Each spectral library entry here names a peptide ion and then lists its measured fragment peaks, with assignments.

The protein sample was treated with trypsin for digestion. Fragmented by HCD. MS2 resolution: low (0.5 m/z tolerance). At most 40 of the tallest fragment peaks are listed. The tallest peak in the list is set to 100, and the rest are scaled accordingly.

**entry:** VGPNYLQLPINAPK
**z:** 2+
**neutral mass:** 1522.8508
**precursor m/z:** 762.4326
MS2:
185.14   24
187.24   29
198.84   18
212.25   32
244.25   47 <y2>
269.17   18
293.91   20
315.21   25 <y3>
330.18   21
368.32   17 <b4>
375.26   19
381.12   17
409.90   18
487.36   18
509.25   17
514.39   51 <b5-NH3>
542.37   19 <y5>
598.32   24
616.45   31 <a6>
626.42   18 <b6-H2O>
639.55   100 <y6>
640.41   22 <y6 isotope>
644.42   34 <b6>
684.66   27 <y12^2+>
685.53   25
713.84   18
716.45   20
729.56   18
750.79   28
752.49   27 <y7>
753.57   56 <prec-H2O^2+>
754.63   18
755.54   21 <b7-NH3>
801.18   19
880.62   64 <y8>
881.65   36 <y8 isotope>
993.82   46 <y9>
994.66   41
1156.82   18 <y10>
1157.91   38
Certainty: high, 99%

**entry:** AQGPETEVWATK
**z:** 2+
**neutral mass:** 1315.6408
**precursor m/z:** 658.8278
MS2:
129.09   16 <y1-H2O>
136.14   17
147.07   18 <y1>
155.13   15
170.10   27
183.13   64 <b2-NH3>
185.24   16
200.13   61 <b2>
218.14   15
240.25   22 <b3-NH3>
244.15   19
248.15   27 <y2>
249.20   15
257.23   26 <b3>
284.13   16
319.28   29 <y3>
338.23   60
395.34   17
453.44   17
476.32   15
505.34   37 <y4>
505.95   15
550.25   17
582.29   23
584.50   15 <b6>
604.45   21 <y5>
615.14   17
641.49   35
681.40   20
733.61   16 <y6>
777.47   16
834.58   35 <y7>
943.58   26
945.71   15
1007.68   18
1054.57   17
1060.65   20 <y9>
1071.70   38
1117.73   100 <y10>
1118.71   24 <y10 isotope>
Certainty: high, 99%

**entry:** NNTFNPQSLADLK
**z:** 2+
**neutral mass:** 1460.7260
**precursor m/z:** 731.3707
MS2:
129.16   32 <y1-H2O>
147.18   27 <y1>
169.20   37
187.10   34
212.17   37 <b2-NH3>
229.14   100 <b2>
245.17   52
260.25   34 <y2>
291.88   30
300.99   28
313.08   32 <b3-NH3>
357.11   26
367.22   27
369.28   32
375.17   35 <y3>
376.25   28
397.28   26
411.26   27
412.30   32
426.20   31
467.11   30
469.73   30
482.39   26
487.37   39
495.24   26
547.23   27
552.22   26
570.79   34
618.45   37
645.59   26
673.04   40
713.46   78
799.38   27 <b7-NH3>
822.53   27
871.60   84 <y8>
872.68   33 <y8 isotope>
917.78   35
985.61   53 <y9>
986.67   52
1052.72   27
Certainty: high, 99%

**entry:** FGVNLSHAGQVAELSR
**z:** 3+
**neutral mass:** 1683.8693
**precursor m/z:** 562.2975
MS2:
173.06   16
175.15   18 <y1>
177.16   16 <a2>
200.21   13
201.17   11
203.17   15
205.18   56 <b2>
214.13   12
225.12   12
228.25   12
229.33   12
245.20   17 <y2-NH3>
262.15   12 <y2>
271.21   15
304.18   15 <b3>
375.26   24 <y3>
493.19   11
504.37   31 <y4>
506.32   11 <b10^2+>
524.17   13
534.51   24 <y10^2+>
544.32   24
575.39   100 <y5>
576.41   17 <y5 isotope>
577.84   25 <y11^2+>
580.46   12
640.37   13
674.48   24 <y6>
690.51   11
691.36   24 <y13^2+>
755.44   18 <b7>
769.55   37 <y15^2+>
859.57   57 <y8>
860.50   26 <y8 isotope>
863.42   11
930.65   71 <y9>
931.58   15 <y9 isotope>
1011.66   11 <b10>
1067.82   23
1154.76   15 <y11>
Certainty: high, 99%

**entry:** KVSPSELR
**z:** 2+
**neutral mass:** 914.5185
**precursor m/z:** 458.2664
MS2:
101.10   9 <a1>
115.08   6
116.06   16
129.12   95
143.18   5
161.19   11
175.25   5 <y1>
183.20   17
187.14   6
195.25   7
210.21   7 <b2-H2O>
211.22   12 <b2-NH3>
215.21   6
228.24   12 <b2>
267.34   5
271.42   5
280.47   5
288.33   24 <y2>
301.28   9 <y5^2+>
307.00   6
315.32   7 <b3>
360.52   5
379.09   7
396.06   6
441.78   19
449.45   10 <prec-H2O^2+>
476.33   5
477.40   6
534.37   7
540.20   6
584.55   6
601.50   37 <y5>
602.43   7 <y5 isotope>
662.42   5
688.56   100 <y6>
689.43   6 <y6 isotope>
787.61   49 <y7>
788.57   9 <y7 isotope>
797.51   6
919.71   8
Certainty: high, 99%